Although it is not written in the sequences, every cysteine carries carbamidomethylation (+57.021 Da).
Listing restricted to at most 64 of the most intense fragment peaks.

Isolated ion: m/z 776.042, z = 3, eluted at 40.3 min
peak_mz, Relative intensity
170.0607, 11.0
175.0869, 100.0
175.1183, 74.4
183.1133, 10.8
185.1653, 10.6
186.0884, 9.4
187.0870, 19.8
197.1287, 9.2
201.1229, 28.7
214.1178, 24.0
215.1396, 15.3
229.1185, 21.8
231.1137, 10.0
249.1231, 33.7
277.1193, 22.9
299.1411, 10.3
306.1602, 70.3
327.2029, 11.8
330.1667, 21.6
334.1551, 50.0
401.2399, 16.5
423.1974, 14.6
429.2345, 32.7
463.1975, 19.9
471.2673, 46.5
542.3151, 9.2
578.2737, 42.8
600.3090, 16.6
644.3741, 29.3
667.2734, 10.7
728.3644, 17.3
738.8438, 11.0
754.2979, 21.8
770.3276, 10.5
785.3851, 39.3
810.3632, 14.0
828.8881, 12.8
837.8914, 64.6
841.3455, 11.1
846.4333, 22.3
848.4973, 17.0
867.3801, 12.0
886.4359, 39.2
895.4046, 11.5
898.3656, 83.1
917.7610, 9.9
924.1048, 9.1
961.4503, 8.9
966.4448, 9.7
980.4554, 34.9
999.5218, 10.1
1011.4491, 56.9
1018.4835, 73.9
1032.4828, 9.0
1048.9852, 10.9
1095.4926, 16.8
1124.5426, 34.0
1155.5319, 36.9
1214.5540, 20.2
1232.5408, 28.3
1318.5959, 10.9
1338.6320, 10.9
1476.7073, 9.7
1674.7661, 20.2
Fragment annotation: 175.1183 = y1 | 471.2673 = y4 | 600.3090 = y5 | 728.3644 = y6 | 785.3851 = y7 | 886.4359 = y8 | 999.5218 = y9 | 277.1193 = b2 | 249.1231 = a2
Likeliest peptide: EFYYPEHFTLLTGQEPAQR
Match confidence: good, 90%
Molecular formula: C108H152N26O32
Monoisotopic mass: 2325.1066 Da
Explained intensity: 19%
Bond coverage: 8 of 18
Taxon: Homo sapiens
Neutral mass: 2325.104 Da

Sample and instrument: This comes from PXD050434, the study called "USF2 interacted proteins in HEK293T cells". The origin of the sample is Homo sapiens. GFP-USF2 overexpressed in HEK293T; GFP-Trap magnetic bead pull-down; eluates purified and analysed by LC-MS/MS on an Orbitrap Exploris 240. Digestion protease: trypsin. Peptides were fragmented with HCD and the spectra were recorded on Orbitrap Exploris 240.